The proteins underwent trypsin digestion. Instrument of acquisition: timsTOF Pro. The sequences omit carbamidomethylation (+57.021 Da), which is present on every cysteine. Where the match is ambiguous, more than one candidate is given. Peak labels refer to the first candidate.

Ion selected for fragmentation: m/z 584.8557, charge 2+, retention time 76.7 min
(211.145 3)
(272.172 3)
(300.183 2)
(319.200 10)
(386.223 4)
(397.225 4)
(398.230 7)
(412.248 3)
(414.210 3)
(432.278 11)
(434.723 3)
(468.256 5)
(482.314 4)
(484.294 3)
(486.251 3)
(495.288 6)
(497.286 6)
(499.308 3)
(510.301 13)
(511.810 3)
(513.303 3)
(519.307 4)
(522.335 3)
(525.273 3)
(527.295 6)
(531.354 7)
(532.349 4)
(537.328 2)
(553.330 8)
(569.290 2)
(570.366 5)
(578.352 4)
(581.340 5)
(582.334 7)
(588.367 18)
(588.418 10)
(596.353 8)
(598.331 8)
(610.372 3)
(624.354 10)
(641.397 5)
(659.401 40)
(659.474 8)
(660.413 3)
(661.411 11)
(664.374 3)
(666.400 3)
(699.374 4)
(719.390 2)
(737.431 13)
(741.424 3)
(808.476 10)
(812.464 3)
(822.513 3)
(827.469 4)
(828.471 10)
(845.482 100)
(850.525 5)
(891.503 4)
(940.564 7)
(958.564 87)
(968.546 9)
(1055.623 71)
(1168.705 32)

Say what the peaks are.
| m/z | ion |
|---|---|
| 319.200 | y3 +ATK |
| 432.278 | y4 +L |
| 531.354 | y5 +V |
| 588.367 | y6 +G |
| 659.401 | y7 +A |
| 845.482 | y8 +W |
| 958.564 | y9 +L |
| 1055.623 | y10 +P |
| 211.145 | b2 +LP |
| 510.301 | b4 +LW |
| 581.340 | b5 +A |
| 737.431 | b7 +GV |
| 850.525 | b8 +L |
| 570.366 | y6-H2O |
| 641.397 | y7-H2O |
| 827.469 | y8-H2O |
| 828.471 | y8-NH3 |
| 940.564 | y9-H2O |
| 519.307 | y10-H2O^2 |
| 822.513 | a8 |
| 1168.705 | prec |
| 414.210 | internal WAGV |
| 468.256 | internal PLWA |

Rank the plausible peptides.
LPLWAGVLATK (confidence 0.99)